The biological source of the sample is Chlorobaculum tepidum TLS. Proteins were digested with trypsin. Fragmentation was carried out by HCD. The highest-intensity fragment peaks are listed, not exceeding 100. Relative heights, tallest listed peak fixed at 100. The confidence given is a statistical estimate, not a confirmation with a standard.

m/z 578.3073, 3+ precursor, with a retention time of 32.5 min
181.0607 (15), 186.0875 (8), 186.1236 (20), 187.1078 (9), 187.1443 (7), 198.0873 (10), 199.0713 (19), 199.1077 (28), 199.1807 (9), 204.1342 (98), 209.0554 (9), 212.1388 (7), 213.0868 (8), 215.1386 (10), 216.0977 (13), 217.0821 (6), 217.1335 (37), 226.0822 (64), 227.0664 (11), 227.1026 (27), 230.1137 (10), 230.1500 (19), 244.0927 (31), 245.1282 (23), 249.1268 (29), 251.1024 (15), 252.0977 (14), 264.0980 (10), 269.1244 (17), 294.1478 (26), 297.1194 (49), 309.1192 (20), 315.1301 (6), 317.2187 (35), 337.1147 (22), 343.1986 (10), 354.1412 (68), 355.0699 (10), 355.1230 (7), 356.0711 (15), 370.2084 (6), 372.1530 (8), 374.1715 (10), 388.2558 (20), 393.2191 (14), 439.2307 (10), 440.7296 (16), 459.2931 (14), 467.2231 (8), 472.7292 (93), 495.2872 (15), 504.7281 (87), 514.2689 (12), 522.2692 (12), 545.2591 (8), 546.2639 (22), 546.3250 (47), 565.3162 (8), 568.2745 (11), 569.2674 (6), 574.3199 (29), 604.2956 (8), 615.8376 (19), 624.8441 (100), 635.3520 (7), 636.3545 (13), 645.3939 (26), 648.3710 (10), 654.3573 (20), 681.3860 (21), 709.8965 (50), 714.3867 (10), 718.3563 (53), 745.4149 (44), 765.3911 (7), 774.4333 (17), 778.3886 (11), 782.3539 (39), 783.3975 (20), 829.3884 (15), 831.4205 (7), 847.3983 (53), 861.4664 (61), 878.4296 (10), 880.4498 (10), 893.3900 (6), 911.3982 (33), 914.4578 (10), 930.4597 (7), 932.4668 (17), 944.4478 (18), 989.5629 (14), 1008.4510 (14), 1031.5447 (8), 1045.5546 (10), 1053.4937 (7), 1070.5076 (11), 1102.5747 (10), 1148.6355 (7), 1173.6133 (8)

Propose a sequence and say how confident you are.
- ENAGLTGTKSEVSAAIGK - 99%

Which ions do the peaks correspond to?
- 186.0875: internal NA
- 186.1236: y2-H2O
- 187.1078: y2-NH3
- 187.1443: internal LT-CO
- 199.0713: internal SE-H2O
- 204.1342: y2
- 215.1386: internal LT
- 216.0977: a2
- 217.0821: internal SE
- 226.0822: b2-H2O
- 227.0664: b2-NH3
- 230.1137: internal SAA
- 230.1500: y5^2
- 244.0927: b2
- 297.1194: b3-H2O
- 315.1301: b3
- 317.2187: y3
- 343.1986: internal AGLT
- 354.1412: b4-H2O
- 355.1230: b4-NH3
- 372.1530: b4
- 388.2558: y4
- 459.2931: y5
- 467.2231: b5-H2O
- 495.2872: y10^2
- 546.3250: y6
- 565.3162: y12-H2O^2
- 568.2745: b6-H2O
- 574.3199: y12^2
- 615.8376: y13-H2O^2
- 624.8441: y13^2
- 645.3939: y7
- 681.3860: y14^2
- 709.8965: y15^2
- 745.4149: y16^2
- 765.3911: b16^2
- 774.4333: y8
- 861.4664: y9
- 989.5629: y10
- 1070.5076: b11-H2O

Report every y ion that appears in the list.
y2, y3, y4, y5, y6, y7, y8, y9, y10, y12, y13, y14, y15 and y16.

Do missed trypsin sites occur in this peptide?
1; cleavage was missed after K9.